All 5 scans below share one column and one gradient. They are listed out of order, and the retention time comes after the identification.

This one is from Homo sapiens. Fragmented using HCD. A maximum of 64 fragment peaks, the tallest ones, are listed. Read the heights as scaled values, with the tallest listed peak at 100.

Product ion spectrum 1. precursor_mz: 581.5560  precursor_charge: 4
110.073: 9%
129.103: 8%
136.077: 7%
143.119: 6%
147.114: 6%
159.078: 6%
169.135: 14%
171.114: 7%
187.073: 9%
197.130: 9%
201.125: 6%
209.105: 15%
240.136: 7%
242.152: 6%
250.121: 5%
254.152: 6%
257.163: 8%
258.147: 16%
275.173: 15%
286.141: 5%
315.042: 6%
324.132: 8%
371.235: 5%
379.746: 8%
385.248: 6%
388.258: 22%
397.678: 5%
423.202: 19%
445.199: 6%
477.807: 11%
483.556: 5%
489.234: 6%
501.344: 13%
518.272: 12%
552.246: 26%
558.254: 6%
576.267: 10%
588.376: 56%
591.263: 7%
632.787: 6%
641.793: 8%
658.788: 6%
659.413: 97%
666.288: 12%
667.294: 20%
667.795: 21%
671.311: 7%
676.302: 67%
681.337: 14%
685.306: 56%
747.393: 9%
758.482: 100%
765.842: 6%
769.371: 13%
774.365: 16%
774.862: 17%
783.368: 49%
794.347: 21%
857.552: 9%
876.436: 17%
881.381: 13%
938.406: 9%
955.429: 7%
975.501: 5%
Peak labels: 147.114 y1 +K; 275.173 y2 +Q; 388.258 y3 +L; 501.344 y4 +L; 588.376 y5 +S; 659.413 y6 +A; 758.482 y7 +V; 379.746 y7^2; 857.552 y8 +V; 477.807 y9^2 +P; 209.105 b2 +HA; 324.132 b3 +D; 423.202 b4 +V; 552.246 b5 +E; 666.288 b6 +N; 794.347 b7 +Q; 397.678 b7^2; 881.381 b8 +S; 938.406 b9 +G; 591.263 b11^2 +KD; 641.793 b12^2 +T; 685.306 b13^2 +S; 783.368 b15^2 +PV; 129.103 y1-H2O; 257.163 y2-H2O; 258.147 y2-NH3; 371.235 y3-NH3; 632.787 b12-H2O^2; 676.302 b13-H2O^2; 774.365 b15-H2O^2; 774.862 b15-NH3^2; 143.119 int VA-CO; 159.078 int AS; 169.135 int PV-CO; 171.114 int VA; 187.073 int AD; 197.130 int PV; 201.125 int SL; 242.152 int LQ; 286.141 int ADV; 385.248 int ASLL; 110.073 imm H
Best match: HADVENQSGKDTSPVVASLLQK, very strong, 99%
Retention time: 42.4 min

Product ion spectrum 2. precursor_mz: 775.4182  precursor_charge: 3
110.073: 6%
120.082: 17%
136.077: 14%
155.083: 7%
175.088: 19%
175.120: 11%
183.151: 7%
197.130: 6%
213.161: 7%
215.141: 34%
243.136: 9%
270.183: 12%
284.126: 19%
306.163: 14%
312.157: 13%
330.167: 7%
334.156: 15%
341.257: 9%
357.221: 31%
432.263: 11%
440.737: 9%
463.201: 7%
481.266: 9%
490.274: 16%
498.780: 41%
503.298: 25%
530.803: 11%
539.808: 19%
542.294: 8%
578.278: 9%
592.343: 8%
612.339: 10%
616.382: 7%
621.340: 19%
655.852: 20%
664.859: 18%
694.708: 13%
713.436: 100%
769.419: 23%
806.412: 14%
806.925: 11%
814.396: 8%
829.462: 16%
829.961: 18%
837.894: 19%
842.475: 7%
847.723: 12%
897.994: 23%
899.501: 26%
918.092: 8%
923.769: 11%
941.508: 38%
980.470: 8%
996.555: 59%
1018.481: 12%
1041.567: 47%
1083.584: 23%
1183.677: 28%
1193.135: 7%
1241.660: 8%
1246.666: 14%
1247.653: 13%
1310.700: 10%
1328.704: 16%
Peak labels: 175.120 y1 +R; 432.263 y4 +GTV; 503.298 y5 +A; 616.382 y6 +L; 713.436 y7 +P; 357.221 y7^2; 842.475 y8 +E; 899.501 y9 +G; 996.555 y10 +P; 498.780 y10^2; 1083.584 y11 +S; 542.294 y11^2; 1246.666 y12 +Y; 829.462 y16^2; 897.994 y17^2 +H; 941.508 y18^2 +S; 1041.567 y20^2 +SL; 243.136 b2 +EI; 330.167 b3 +S; 440.737 b8^2; 490.274 b9^2 +V; 539.808 b10^2 +V; 1241.660 b11 +Y; 621.340 b11^2; 1328.704 b12 +S; 664.859 b12^2; 806.412 b15^2 +PGE; 312.157 b3-H2O; 481.266 b9-H2O^2; 530.803 b10-H2O^2; 612.339 b11-H2O^2; 1310.700 b12-H2O; 655.852 b12-H2O^2; 215.141 a2; 769.419 precursor-H2O^3; 155.083 int PG; 284.126 int PGE; 110.073 imm H; 136.077 imm Y; 829.961 y16^2 isotope
Best match: EISLSHGRVVYSPGEPLAGTVR, very strong, 99%
Retention time: 50.0 min

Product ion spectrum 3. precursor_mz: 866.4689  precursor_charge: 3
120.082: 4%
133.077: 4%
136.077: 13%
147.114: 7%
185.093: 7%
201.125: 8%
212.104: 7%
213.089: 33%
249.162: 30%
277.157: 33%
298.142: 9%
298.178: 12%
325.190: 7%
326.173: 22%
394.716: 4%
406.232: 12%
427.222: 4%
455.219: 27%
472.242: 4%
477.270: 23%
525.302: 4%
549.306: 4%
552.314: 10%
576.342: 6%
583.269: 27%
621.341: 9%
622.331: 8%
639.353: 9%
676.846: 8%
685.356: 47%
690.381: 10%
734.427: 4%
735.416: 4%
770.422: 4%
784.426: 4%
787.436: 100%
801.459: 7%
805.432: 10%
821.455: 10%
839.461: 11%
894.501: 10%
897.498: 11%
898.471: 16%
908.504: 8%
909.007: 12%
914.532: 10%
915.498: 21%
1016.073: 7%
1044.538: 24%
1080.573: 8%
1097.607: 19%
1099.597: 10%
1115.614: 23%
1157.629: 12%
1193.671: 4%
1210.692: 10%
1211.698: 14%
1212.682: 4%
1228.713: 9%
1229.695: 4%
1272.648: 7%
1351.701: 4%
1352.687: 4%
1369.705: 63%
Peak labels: 147.114 y1 +K; 406.232 y4 +SAT; 576.342 y6 +VA; 690.381 y7 +N; 787.436 y8 +P; 915.498 y9 +Q; 1044.538 y10 +E; 1157.629 y11 +I; 1272.648 y12 +D; 1369.705 y13 +P; 685.356 y13^2; 277.157 b2 +YI; 477.270 b4 +LS; 801.459 b7 +PLN; 914.532 b8 +L; 1115.614 b10 +NS; 1228.713 b11 +I; 770.422 y8-NH3; 898.471 y9-NH3; 1351.701 y13-H2O; 1352.687 y13-NH3; 676.846 y13-NH3^2; 784.426 b7-NH3; 1097.607 b10-H2O; 1210.692 b11-H2O; 249.162 a2; 185.093 int SP; 201.125 int LS; 212.104 int PN; 213.089 int PD; 298.178 int LSP; 325.190 int PLN; 326.173 int IPD; 455.219 int PDIE; 552.314 int PLNLN; 639.353 int PLNLNS; 136.077 imm Y; 1211.698 b11-H2O isotope
Best match: YILSPLNLNSIPDIEQPNVASATK, very strong, 99%
Retention time: 57.3 min

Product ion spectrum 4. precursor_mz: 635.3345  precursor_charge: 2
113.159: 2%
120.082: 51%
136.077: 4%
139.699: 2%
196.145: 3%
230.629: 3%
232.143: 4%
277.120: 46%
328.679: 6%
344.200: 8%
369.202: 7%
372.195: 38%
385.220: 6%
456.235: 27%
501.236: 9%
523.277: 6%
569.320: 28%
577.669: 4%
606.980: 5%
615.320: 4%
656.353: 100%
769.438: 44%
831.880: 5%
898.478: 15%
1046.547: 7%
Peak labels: 232.143 y2 +GR; 369.202 y3 +H; 456.235 y4 +S; 569.320 y5 +L; 656.353 y6 +S; 328.679 y6^2; 769.438 y7 +I; 385.220 y7^2; 898.478 y8 +E; 523.277 y9^2 +F; 372.195 b3 +(-17.03)-QLF; 501.236 b4 +E; 344.200 a3; 277.120 int FE; 120.082 imm F
Best match: (-17.03)-QLFEISLSHGR, very strong, 99%
Retention time: 48.0 min

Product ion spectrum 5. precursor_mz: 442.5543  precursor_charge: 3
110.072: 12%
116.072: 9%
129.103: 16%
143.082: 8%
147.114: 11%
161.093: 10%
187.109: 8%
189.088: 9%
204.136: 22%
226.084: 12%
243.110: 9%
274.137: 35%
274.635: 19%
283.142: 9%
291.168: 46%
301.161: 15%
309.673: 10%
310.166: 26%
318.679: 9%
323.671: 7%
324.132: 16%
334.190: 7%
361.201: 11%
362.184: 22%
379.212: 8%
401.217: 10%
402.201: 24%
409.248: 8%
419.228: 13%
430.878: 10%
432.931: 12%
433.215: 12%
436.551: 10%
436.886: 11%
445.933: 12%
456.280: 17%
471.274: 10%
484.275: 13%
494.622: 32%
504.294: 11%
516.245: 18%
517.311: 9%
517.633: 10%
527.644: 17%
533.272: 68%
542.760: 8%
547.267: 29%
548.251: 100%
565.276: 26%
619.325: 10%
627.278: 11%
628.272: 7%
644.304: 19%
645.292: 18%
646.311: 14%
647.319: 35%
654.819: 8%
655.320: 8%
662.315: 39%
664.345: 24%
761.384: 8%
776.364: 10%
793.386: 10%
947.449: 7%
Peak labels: 147.114 y1 +K; 204.136 y2 +G; 291.168 y3 +S; 419.228 y4 +Q; 533.272 y5 +N; 662.315 y6 +E; 761.384 y7 +V; 947.449 y9 +AD; 542.760 y10^2 +H; 379.212 b3 +QLH; 565.276 b5 +AD; 283.142 b5^2; 664.345 b6 +V; 793.386 b7 +E; 129.103 y1-H2O; 187.109 y2-NH3; 401.217 y4-H2O; 402.201 y4-NH3; 516.245 y5-NH3; 644.304 y6-H2O; 645.292 y6-NH3; 361.201 b3-H2O; 362.184 b3-NH3; 547.267 b5-H2O; 548.251 b5-NH3; 647.319 b6-NH3; 323.671 b6-H2O^2; 776.364 b7-NH3; 436.551 precursor-H2O^3; 243.110 int NQ; 324.132 int HAD; 110.072 imm H; 436.886 precursor-H2O^3 isotope
Best match: QLHADVENQSGK, very strong, 99%
Retention time: 26.9 min